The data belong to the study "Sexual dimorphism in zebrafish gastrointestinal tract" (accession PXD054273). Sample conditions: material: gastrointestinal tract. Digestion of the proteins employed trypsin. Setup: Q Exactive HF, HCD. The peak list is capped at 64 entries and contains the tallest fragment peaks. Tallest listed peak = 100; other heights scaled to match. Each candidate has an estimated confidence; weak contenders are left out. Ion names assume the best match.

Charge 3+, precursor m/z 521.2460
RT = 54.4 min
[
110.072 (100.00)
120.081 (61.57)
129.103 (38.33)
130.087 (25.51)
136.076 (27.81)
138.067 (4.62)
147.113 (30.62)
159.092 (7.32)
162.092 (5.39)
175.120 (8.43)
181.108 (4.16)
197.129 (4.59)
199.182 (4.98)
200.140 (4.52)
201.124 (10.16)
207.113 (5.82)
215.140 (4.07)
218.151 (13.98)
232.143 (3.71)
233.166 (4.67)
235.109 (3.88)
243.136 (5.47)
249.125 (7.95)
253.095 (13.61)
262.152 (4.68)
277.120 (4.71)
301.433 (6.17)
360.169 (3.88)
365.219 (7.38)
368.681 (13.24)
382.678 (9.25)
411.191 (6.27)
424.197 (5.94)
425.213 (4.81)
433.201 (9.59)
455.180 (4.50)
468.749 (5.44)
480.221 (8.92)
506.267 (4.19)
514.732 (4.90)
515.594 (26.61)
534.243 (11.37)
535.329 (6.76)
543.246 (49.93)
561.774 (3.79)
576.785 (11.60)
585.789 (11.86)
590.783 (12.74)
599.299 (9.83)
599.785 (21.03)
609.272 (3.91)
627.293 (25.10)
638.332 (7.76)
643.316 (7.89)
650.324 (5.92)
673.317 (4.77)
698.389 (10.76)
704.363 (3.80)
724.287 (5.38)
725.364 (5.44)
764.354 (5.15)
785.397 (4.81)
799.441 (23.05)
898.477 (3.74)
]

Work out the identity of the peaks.
y(1) at 175.120, y(2) at 262.152, y(3) at 425.213, y(5) at 638.332, y(6) at 725.364, b(3) at 455.180, b(6) at 724.287, y(4)-H2O at 506.267, imm(H) at 110.072, imm(Y) at 136.076, imm(W) at 159.092

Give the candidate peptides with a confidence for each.
HMWPGDLSNVYSR (98%)
Looks chimeric with: HDLNFHTYGLFAK [z=3] - y(1) at 147.113, y(2) at 218.151, b(2) at 253.095, y(3) at 365.219, b(4) at 480.221, y(5) at 535.329, b(5) at 627.293, y(6) at 698.389, b(6) at 764.354, y(7) at 799.441